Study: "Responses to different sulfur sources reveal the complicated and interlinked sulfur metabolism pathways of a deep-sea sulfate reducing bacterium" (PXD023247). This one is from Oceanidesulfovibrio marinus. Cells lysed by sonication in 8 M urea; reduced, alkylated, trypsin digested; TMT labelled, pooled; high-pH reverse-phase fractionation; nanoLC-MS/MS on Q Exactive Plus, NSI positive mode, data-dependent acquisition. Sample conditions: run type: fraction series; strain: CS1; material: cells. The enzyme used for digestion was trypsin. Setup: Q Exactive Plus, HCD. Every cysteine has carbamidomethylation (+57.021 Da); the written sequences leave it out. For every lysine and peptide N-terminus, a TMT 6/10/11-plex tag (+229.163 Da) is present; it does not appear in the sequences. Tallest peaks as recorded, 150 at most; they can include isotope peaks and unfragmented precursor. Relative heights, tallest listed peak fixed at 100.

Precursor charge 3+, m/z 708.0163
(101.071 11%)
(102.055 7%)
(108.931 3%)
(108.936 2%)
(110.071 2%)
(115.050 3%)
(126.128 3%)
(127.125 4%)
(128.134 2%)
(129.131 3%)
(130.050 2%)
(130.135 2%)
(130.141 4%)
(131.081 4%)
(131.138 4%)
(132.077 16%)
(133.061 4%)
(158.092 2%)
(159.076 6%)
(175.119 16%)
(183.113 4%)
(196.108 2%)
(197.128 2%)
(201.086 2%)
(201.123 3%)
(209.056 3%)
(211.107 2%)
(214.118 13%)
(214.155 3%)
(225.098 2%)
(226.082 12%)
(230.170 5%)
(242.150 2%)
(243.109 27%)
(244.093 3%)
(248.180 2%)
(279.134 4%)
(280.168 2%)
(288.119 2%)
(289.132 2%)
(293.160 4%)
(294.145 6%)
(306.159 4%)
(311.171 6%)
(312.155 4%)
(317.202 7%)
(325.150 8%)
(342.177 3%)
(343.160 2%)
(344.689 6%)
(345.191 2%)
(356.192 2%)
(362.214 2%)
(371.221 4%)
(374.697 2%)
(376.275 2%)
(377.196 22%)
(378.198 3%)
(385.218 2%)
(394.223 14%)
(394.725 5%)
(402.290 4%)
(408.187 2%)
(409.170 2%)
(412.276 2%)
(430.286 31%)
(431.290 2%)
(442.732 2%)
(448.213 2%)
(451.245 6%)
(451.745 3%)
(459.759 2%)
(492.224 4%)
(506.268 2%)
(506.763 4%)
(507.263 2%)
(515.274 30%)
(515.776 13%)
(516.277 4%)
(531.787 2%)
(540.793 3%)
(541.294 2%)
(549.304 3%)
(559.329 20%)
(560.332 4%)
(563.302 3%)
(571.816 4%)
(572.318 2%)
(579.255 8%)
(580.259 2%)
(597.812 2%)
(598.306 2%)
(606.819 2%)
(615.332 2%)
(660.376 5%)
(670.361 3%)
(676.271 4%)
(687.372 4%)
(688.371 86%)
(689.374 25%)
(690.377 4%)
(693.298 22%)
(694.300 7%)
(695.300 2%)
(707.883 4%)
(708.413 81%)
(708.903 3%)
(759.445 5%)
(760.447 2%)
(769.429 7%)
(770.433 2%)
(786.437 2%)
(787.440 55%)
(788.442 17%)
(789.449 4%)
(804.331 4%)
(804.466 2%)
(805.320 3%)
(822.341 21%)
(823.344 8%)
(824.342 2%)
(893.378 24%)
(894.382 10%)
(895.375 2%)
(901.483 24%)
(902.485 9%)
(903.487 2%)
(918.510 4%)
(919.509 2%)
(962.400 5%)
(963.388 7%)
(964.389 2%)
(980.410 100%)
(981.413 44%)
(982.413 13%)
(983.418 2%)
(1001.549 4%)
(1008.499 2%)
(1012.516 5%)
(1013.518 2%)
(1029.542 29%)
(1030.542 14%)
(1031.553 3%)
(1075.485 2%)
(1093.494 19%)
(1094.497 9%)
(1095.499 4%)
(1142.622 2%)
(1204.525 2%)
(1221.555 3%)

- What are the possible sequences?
  1. SIEEVNQISAENSDAMR (99%)

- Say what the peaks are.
  101.07 Imm-Q, 102.06 Imm-E, 126.13 reporter ion, 127.13 reporter ion, 128.13 reporter ion, 129.13 reporter ion, 130.14 reporter ion, 130.14 reporter ion, 131.08 int(SA-CO), 131.14 reporter ion, 158.09 y1-NH3, 159.08 int(SA), 175.12 y1, 183.11 int(IS-H2O), 201.09 int(AE), 201.12 int(IS), 214.12 int(VN), 214.16 int(QI-CO), 226.08 int(EN-H2O), 230.17 tag ion, 242.15 int(QI), 243.11 int(NQ), 244.09 int(EN), 288.12 int(SAE), 289.13 y2-NH3, 306.16 y2, 317.20 b1, 325.15 int(EVN-H2O), 342.18 int(VNQ), 343.16 int(EVN), 356.19 int(NQI), 377.20 y3, 378.20 y3 M+1, 402.29 a2, 412.28 b2-H2O, 430.29 b2, 431.29 b2 M+1, 492.22 y4, 559.33 b3, 560.33 b3 M+1, 579.26 y5, 580.26 y5 M+1, 660.38 a4, 670.36 b4-H2O, 676.27 y6-NH3, 688.37 b4, 689.37 b4 M+1, 690.38 b4 M+2, 693.30 y6, 694.30 y6 M+1, 695.30 y6 M+2, 759.45 a5, 760.45 a5 M+1, 769.43 b5-H2O, 770.43 b5-H2O M+1, 787.44 b5, 788.44 b5 M+1, 789.45 b5 M+2, 804.33 y7-H2O, 805.32 y7-NH3, 822.34 y7, 823.34 y7 M+1, 824.34 y7 M+2, 893.38 y8, 894.38 y8 M+1, 901.48 b6, 902.49 b6 M+1, 903.49 b6 M+2, 962.40 y9-H2O, 963.39 y9-NH3, 964.39 y9-NH3 M+1, 980.41 y9, 981.41 y9 M+1, 982.41 y9 M+2, 983.42 y9 M+3, 1001.55 a7, 1012.52 b7-NH3, 1013.52 b7-NH3 M+1, 1029.54 b7, 1030.54 b7 M+1, 1031.55 b7 M+2, 1075.49 y10-H2O, 1093.49 y10, 1094.50 y10 M+1, 1095.50 y10 M+2, 1142.62 b8, 1204.53 y11-NH3, 1221.56 y11

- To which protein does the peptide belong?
  HAMP domain-containing protein (E8L03_17095, A0ABX6NIQ4), residues 710 to 726 (shared; other genes: 1).

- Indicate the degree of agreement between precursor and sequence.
  Compared with the calculated m/z (708.0143), the error amounts to +2.8 ppm.

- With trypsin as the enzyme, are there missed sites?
  None present.